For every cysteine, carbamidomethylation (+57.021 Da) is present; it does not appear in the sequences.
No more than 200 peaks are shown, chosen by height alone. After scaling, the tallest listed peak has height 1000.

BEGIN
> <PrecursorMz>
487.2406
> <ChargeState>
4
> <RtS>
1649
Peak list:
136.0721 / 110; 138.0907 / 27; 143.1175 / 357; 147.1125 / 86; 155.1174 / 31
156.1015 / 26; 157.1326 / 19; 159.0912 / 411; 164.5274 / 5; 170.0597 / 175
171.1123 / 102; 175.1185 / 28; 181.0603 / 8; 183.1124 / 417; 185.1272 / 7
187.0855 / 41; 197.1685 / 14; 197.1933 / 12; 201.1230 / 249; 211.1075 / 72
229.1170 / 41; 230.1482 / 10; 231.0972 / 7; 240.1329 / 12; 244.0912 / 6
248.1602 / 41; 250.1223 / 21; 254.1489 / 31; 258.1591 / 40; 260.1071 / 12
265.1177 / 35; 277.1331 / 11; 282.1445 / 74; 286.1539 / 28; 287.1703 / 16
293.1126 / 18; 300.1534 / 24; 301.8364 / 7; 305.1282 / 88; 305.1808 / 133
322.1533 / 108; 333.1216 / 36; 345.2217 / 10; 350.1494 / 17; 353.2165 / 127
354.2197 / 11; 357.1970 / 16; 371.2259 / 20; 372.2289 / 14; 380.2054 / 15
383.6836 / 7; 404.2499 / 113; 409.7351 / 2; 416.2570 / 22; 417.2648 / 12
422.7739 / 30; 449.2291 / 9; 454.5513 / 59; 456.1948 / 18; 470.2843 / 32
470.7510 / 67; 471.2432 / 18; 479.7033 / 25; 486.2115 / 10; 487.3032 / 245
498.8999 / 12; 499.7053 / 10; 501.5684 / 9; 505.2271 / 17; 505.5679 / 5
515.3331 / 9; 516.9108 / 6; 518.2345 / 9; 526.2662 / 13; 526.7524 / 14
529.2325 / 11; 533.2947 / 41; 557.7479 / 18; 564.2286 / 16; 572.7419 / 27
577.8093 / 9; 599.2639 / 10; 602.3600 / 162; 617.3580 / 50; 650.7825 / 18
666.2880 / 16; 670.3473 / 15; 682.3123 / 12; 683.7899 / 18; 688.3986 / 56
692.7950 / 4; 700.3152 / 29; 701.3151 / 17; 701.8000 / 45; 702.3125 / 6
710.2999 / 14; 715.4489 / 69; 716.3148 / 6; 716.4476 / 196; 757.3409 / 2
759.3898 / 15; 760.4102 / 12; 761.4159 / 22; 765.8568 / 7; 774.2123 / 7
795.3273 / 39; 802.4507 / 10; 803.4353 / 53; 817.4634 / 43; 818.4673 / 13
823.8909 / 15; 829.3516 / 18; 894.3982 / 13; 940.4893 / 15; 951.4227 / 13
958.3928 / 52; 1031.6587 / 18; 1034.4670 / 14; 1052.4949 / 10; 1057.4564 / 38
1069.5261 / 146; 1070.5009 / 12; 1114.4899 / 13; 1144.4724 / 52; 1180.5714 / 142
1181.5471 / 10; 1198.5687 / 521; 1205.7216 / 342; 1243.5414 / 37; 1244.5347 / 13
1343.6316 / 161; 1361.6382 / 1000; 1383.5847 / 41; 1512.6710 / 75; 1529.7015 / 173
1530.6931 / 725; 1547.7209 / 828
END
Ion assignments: 147.1125 is y1 +K | 248.1602 is y2 +T | 305.1808 is y3 +G | 404.2499 is y4 +V | 533.2947 is y5 +E | 670.3473 is y6 +H | 940.4893 is y8 +NR | 470.7510 is y8(2+) | 1069.5261 is y9 +E | 1198.5687 is y10 +E | 1361.6382 is y11 +Y | 454.5513 is y11(3+) | 1547.7209 is y12 +W | 823.8909 is y13(2+) +V | 229.1170 is b2 +EV | 300.1534 is b3 +A | 230.1482 is y2-H2O | 287.1703 is y3-H2O | 1052.4949 is y9-NH3 | 526.2662 is y9-H2O(2+) | 526.7524 is y9-NH3(2+) | 1180.5714 is y10-H2O | 1181.5471 is y10-NH3 | 1343.6316 is y11-H2O | 1529.7015 is y12-H2O | 1530.6931 is y12-NH3 | 765.8568 is y12-NH3(2+) | 211.1075 is b2-H2O | 282.1445 is b3-H2O | 201.1230 is a2 | 143.1175 is internal-VA-CO | 171.1123 is internal-VA | 244.0912 is internal-EN | 258.1591 is internal-VW-CO | 265.1177 is internal-YE-CO | 286.1539 is internal-VW | 293.1126 is internal-YE | 322.1533 is internal-WY-CO | 350.1494 is internal-WY | 529.2325 is internal-EENR | 159.0912 is imm(W)
Proposed peptide: EVAVWYEENRHEVGTK
Reliability: 99%
PTMs: none
Mass error: +0.2 ppm
Bonds covered: 13 of 15

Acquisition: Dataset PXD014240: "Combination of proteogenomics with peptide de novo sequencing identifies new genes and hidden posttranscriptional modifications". Source species: Sordaria macrospora. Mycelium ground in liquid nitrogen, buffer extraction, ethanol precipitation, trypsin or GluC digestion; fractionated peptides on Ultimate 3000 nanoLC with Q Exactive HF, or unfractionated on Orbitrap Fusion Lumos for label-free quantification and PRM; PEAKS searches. Digested with trypsin.